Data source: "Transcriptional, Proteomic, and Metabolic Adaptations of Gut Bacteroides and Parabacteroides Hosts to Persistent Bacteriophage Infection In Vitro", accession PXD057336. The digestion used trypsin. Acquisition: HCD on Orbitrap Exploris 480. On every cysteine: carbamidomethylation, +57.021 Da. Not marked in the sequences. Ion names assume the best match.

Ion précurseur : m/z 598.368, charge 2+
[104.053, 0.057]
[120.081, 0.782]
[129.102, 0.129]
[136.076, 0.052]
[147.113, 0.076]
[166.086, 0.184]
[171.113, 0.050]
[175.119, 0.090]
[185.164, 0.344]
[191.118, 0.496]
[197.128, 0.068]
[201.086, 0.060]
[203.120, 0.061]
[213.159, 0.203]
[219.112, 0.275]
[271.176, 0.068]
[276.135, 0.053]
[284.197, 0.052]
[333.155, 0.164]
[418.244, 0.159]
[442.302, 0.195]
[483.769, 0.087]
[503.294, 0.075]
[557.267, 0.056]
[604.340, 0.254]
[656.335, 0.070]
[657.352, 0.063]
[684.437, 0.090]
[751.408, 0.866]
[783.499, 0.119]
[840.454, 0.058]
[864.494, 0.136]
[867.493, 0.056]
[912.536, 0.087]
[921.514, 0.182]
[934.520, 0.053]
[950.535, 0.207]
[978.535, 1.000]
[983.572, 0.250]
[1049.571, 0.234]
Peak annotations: 147.11 (y1 +K), 442.30 (y4 +PVV), 684.44 (y6 +EI), 783.50 (y7 +V), 912.54 (y8 +E), 983.57 (y9 +A), 213.16 (b2 +VL), 284.20 (b3 +A), 129.10 (y1-H2O), 185.16 (a2)
Matches:
1. VLAEVEIPVVK, probability 99%
Modifications: none; Elemental formula: C56H98N12O16; Theoretical neutral mass: 1194.7224 Da; Intensity explained: 20%; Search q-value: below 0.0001; Neutral mass: 1194.721 Da; Order not shown by the fragments: V1-L2, E6-I7, P8-V10
Likely also present: FAGGIFTNLTR, 2+, precursor 598.82. Ions: 175.12 (y1), 219.11 (b2), 276.14 (b3), 333.16 (b4), 503.29 (y4), 604.34 (y5), 751.41 (y6), 864.49 (y7), 921.51 (y8), 978.54 (y9), 1049.57 (y10)